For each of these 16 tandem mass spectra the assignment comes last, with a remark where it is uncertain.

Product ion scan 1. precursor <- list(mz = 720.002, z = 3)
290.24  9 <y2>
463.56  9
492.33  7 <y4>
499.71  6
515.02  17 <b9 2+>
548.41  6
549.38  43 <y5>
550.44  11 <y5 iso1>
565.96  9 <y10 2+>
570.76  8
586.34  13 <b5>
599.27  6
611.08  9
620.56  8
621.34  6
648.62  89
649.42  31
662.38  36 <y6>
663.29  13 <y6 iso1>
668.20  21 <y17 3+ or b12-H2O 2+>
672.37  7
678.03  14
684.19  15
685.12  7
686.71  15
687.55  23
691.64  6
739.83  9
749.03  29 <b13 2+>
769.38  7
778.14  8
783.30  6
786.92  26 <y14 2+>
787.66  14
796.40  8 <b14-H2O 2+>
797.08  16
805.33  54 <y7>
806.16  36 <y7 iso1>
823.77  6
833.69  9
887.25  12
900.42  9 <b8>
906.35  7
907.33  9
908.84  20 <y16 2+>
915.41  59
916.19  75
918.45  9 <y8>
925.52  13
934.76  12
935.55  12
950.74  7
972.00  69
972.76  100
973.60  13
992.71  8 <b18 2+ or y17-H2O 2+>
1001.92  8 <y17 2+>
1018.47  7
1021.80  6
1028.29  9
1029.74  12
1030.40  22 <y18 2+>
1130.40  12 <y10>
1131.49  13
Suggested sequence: VGWSRPGC[Carbamidomethyl]QPDLE[Methyl]LGSDDR
How sure: very likely
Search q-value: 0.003
Stretches of unproven order: S4-R5, P6-C8, P10-D11, S16-D17, D18-R19

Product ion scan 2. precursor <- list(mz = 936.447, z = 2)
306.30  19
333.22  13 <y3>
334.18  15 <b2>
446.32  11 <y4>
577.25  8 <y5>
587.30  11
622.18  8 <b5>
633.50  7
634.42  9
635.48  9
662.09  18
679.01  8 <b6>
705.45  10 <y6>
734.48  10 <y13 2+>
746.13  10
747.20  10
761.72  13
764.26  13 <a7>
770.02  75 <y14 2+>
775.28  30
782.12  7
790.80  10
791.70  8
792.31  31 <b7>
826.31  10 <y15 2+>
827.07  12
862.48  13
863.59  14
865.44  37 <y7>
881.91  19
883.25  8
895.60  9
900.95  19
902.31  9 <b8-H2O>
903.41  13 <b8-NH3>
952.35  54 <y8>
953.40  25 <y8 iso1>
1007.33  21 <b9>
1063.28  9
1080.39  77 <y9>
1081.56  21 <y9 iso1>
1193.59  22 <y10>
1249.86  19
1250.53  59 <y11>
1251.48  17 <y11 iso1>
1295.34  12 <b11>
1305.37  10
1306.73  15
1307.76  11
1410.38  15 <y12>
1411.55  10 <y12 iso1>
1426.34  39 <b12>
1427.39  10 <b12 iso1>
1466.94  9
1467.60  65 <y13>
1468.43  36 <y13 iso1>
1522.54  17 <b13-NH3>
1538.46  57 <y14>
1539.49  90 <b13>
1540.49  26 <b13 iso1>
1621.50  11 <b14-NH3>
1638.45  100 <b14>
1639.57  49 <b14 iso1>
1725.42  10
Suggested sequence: [Carbamidomethyl]-YLAGC[Carbamidomethyl]GLQSC[Carbamidomethyl]QMLVSK
How sure: toss-up

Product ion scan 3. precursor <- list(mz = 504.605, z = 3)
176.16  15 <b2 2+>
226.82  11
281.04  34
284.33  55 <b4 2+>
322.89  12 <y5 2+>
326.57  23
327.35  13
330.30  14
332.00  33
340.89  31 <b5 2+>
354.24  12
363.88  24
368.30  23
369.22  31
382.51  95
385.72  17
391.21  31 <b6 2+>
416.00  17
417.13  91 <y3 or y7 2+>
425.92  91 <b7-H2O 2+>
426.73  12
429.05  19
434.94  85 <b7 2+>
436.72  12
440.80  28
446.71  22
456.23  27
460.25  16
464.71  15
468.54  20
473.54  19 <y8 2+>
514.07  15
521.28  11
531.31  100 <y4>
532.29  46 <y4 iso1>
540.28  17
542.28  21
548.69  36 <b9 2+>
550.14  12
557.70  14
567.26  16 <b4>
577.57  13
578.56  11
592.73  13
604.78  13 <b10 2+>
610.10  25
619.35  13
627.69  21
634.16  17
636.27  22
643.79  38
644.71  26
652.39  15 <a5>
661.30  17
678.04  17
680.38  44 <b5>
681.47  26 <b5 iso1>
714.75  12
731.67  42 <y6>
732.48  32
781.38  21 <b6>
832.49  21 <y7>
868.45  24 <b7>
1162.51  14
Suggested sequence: [Carbamidomethyl]-RHESLTSLNLER
How sure: toss-up
Alternative assignments: RH[Carbamidomethyl]ESLTSLNLER (long shot)
The peaks do not settle the modification site.

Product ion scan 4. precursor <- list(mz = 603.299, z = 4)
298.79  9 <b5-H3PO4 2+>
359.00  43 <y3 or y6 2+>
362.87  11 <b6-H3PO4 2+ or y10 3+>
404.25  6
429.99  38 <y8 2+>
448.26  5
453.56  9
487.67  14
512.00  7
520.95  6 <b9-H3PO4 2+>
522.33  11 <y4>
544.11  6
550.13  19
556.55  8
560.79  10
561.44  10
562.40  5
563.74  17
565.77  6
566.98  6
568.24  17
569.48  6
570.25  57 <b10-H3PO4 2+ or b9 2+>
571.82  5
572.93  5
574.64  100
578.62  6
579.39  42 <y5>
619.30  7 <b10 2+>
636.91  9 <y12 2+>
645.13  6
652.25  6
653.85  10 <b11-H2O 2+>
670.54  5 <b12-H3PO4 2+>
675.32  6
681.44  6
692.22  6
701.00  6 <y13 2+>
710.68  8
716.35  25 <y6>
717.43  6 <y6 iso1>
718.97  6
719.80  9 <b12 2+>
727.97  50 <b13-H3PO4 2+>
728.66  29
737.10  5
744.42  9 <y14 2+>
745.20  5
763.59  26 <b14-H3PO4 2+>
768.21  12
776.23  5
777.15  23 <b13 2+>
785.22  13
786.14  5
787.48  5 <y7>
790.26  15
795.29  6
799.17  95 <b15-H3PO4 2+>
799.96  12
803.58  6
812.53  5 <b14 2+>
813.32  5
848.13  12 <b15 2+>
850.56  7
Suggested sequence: TRRIS[Phospho]QTSQVSIDAAHGYSPR
How sure: likely
Alternative assignments: TRRISQTS[Phospho]QVSIDAAHGYSPR (long shot)
The peaks do not settle the modification site.

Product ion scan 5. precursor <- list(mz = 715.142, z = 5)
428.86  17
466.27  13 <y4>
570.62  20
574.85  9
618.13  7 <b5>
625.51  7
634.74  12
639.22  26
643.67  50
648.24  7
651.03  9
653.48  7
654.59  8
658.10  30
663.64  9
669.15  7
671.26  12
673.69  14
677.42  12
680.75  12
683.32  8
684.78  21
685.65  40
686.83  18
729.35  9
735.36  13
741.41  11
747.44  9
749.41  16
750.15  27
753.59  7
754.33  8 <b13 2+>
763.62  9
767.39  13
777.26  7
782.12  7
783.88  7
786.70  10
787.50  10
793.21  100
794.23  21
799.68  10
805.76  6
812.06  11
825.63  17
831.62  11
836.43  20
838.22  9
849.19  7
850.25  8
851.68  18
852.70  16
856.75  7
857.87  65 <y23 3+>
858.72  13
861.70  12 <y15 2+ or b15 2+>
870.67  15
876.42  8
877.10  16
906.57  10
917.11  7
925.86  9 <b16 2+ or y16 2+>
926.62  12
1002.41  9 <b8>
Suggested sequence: [Carbamidomethyl]-SSEEQKQQPPHSSSQQHSETQGPEFSRPPPR
How sure: long shot
Alternative assignments: SSE[Carbamidomethyl]EQKQQPPHSSSQQHSETQGPEFSRPPPR (long shot); SSEE[Carbamidomethyl]QKQQPPHSSSQQHSETQGPEFSRPPPR (long shot)
The peaks do not settle the modification site.

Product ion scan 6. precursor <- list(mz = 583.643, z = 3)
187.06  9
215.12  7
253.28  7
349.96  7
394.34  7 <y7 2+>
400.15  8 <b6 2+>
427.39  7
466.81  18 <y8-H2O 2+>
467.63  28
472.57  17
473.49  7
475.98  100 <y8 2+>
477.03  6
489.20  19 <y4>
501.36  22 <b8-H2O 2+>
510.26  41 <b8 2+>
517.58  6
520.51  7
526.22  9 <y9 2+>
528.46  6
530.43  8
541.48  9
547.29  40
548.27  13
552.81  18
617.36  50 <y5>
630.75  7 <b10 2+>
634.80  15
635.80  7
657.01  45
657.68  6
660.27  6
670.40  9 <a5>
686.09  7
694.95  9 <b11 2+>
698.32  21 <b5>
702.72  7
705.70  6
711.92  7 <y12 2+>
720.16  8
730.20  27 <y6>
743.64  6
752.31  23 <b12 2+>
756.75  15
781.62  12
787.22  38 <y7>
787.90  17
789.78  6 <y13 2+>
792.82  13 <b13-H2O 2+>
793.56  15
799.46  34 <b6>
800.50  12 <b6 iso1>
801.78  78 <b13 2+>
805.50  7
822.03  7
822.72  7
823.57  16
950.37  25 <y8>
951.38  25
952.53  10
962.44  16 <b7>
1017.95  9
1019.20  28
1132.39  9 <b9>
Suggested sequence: [Carbamidomethyl]-IRQGWTYGIQQDVK
How sure: likely

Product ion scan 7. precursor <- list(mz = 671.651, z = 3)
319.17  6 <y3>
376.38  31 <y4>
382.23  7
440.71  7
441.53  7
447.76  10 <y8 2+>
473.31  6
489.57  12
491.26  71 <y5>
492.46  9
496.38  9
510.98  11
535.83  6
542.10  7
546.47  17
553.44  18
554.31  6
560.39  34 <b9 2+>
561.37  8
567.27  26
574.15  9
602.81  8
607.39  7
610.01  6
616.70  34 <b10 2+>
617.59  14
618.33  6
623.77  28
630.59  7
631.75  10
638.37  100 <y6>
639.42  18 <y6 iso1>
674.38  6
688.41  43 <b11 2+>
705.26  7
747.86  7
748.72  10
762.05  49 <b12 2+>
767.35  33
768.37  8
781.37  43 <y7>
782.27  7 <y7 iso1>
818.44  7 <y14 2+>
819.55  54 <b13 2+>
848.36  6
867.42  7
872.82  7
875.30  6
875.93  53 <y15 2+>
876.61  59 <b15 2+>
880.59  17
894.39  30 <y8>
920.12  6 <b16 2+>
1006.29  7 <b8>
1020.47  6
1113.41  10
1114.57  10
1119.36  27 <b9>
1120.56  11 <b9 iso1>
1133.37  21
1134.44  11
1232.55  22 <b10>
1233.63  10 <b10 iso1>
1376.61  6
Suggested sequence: YVDEAHQYILE[Methyl]FDGGSR
How sure: likely
Alternative assignments: YVDE[Methyl]AHQYILEFDGGSR (long shot)
The peaks do not settle the modification site.

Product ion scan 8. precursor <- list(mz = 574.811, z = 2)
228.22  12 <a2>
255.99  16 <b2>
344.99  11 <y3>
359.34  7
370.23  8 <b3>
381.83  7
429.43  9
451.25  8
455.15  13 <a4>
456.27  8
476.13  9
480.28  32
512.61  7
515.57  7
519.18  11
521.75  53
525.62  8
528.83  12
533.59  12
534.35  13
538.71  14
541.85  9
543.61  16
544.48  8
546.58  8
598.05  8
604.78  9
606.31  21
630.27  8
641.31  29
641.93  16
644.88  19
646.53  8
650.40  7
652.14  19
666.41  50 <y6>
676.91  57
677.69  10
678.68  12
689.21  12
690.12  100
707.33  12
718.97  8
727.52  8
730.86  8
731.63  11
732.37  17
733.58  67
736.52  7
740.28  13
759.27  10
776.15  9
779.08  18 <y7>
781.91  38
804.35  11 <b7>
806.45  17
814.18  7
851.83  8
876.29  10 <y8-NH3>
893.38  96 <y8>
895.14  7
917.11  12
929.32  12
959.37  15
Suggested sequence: [Carbamidomethyl]-VVNISSM[Oxidation]LGR
How sure: long shot

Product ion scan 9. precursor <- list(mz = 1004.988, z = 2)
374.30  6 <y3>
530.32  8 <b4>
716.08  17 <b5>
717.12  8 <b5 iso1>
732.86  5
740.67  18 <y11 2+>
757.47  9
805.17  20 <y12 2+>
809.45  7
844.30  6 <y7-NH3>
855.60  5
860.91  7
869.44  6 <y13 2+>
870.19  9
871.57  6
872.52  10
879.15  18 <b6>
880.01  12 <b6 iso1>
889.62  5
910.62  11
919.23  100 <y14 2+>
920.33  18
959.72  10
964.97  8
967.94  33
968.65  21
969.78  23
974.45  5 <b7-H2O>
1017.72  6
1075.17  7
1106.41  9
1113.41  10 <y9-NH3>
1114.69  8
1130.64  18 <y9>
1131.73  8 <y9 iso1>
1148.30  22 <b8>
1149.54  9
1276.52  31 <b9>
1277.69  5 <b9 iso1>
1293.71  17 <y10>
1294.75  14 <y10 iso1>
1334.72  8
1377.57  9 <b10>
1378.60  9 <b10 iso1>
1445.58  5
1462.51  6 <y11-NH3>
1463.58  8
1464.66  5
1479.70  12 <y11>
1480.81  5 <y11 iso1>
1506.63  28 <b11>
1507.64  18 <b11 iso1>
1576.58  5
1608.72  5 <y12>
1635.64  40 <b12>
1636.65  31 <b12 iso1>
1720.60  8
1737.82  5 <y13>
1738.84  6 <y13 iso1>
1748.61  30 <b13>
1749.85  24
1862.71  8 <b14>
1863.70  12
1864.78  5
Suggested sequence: [Carbamidomethyl]-DVEEWYIRQTEELNK
How sure: very likely
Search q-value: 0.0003
Stretches of unproven order: I7-R8

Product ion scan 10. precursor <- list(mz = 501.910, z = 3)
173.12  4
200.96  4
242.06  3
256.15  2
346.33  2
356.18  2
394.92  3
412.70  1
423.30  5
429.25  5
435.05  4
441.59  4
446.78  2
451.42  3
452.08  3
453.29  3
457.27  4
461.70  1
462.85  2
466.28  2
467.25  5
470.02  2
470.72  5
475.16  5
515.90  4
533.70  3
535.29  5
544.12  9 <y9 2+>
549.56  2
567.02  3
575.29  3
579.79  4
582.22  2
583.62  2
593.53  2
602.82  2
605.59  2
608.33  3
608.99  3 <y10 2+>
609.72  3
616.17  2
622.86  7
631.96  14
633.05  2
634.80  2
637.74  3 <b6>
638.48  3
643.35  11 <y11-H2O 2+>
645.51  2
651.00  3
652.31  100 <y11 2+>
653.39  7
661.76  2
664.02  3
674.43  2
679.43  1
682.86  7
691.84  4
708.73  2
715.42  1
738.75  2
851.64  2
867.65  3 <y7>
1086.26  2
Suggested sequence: SLSEGYPTAQH[Carbamidomethyl]EK
How sure: toss-up
Alternative assignments: SLSEGYPTAQHE[Carbamidomethyl]K (long shot)
The peaks do not settle the modification site.

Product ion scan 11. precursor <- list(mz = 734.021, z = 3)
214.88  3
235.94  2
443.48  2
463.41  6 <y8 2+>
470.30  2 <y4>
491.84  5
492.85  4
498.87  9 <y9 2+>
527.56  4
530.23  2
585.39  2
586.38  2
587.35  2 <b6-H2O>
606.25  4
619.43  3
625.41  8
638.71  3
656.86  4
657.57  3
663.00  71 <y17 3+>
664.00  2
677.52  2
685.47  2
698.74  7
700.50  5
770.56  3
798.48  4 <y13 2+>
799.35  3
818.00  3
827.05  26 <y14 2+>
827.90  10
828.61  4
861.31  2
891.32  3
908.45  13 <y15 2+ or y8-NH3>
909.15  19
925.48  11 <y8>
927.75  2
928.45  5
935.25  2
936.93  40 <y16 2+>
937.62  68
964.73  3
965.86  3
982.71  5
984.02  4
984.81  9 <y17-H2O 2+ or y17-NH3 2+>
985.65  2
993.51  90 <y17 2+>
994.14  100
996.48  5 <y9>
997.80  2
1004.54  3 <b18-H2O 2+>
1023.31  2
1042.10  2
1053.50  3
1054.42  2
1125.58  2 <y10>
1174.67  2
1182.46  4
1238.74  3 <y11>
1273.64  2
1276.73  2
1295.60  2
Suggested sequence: TLLGYGYH[Carbamidomethyl]LEAPDQDHASR
How sure: toss-up
Alternative assignments: TLLGYGYHLE[Carbamidomethyl]APDQDHASR (long shot)
The peaks do not settle the modification site.

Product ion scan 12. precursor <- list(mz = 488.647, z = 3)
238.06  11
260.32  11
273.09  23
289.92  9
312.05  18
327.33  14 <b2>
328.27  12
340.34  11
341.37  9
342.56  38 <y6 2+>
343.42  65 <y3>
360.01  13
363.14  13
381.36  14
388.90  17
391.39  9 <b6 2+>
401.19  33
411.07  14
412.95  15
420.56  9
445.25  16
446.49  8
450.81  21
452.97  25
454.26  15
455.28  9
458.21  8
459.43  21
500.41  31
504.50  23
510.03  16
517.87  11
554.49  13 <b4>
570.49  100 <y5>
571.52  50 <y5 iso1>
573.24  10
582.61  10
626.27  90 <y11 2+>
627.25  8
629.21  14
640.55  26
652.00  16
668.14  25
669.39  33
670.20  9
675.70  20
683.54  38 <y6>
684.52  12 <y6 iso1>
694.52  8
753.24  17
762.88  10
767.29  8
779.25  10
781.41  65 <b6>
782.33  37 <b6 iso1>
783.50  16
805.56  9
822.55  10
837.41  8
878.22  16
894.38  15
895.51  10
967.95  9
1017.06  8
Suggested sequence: [Carbamidomethyl]-RLQVNILVKPAR
How sure: likely

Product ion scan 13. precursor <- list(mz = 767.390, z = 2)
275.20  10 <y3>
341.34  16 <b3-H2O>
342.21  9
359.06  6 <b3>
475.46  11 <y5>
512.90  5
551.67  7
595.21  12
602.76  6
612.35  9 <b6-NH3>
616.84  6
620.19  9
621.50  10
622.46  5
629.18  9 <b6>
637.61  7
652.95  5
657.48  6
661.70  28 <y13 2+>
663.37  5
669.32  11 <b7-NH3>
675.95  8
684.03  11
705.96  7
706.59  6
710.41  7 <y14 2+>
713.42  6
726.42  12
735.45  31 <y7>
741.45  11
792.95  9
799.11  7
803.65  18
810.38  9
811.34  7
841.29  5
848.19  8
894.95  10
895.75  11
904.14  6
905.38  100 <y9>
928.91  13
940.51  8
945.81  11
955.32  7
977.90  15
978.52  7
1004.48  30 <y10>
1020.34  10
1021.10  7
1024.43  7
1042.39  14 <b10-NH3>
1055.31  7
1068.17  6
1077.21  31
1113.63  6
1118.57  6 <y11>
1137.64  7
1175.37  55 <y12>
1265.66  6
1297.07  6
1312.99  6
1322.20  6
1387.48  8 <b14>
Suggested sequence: NPFGNVGLLM[Oxidation]GE[Methyl]AGK
How sure: very likely
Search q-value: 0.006
Stretches of unproven order: G7-L8, L9-M10, G11-E12, A13-G14

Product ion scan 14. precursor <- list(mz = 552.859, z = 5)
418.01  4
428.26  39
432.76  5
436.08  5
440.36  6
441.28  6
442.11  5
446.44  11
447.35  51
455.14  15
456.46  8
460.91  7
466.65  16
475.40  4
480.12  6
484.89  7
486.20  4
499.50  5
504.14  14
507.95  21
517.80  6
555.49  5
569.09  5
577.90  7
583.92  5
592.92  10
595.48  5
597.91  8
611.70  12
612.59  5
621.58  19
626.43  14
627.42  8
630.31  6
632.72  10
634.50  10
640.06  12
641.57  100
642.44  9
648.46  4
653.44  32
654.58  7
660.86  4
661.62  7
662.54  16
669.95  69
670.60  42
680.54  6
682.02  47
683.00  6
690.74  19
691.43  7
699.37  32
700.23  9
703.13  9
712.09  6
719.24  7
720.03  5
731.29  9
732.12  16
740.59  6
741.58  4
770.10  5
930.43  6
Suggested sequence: unknown

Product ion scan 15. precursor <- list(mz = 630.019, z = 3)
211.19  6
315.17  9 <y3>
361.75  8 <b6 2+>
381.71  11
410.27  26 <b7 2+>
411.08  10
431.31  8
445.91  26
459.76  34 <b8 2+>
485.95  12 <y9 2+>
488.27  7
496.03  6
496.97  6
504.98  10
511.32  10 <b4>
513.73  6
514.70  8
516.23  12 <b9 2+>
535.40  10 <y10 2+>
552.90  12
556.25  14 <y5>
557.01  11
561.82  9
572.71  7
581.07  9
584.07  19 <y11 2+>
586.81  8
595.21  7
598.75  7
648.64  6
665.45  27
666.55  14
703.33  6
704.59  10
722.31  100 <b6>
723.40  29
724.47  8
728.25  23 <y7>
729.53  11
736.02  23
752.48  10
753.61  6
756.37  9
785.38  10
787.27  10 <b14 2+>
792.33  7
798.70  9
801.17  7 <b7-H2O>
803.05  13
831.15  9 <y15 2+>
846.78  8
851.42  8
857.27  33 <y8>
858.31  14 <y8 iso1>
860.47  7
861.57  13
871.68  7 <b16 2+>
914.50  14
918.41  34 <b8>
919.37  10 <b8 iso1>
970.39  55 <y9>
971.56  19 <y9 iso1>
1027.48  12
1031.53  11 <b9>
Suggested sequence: ARPE[Carbamidomethyl]PNPVIEGDLKPAK
How sure: toss-up
Alternative assignments: [Carbamidomethyl]-ARPEPNPVIEGDLKPAK (long shot)
The peaks do not settle the modification site.

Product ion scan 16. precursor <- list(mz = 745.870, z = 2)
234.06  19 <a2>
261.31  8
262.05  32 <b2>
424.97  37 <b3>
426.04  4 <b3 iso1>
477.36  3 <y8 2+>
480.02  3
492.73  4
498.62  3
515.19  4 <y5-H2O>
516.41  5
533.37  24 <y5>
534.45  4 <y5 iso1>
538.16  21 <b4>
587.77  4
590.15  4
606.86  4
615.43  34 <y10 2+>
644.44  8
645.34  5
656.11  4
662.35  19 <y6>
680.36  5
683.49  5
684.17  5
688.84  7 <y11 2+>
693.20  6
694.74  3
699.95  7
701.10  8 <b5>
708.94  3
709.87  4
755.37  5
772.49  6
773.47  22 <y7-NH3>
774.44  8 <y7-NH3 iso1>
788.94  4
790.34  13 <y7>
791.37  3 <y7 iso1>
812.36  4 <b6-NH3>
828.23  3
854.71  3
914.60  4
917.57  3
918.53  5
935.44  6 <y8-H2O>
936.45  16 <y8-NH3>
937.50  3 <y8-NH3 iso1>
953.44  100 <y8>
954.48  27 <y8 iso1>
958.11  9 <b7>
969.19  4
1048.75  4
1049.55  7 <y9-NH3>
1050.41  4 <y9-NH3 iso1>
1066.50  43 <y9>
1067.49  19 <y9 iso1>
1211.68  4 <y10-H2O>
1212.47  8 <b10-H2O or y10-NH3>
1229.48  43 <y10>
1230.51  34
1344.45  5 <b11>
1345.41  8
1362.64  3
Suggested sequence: [Carbamidomethyl]-GFYIYQEGSKNK
How sure: very likely
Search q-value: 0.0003
Stretches of unproven order: G8-N11

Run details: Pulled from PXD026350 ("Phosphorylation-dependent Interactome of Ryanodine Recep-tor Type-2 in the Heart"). The biological source of the sample is Mus musculus. Experimental condition: material: heart ventricle lysate. Proteolytic enzyme: trypsin. MS2 spectra: CID, acquired on LTQ Orbitrap Discovery. Expect fragment mass errors of up to 0.5 m/z.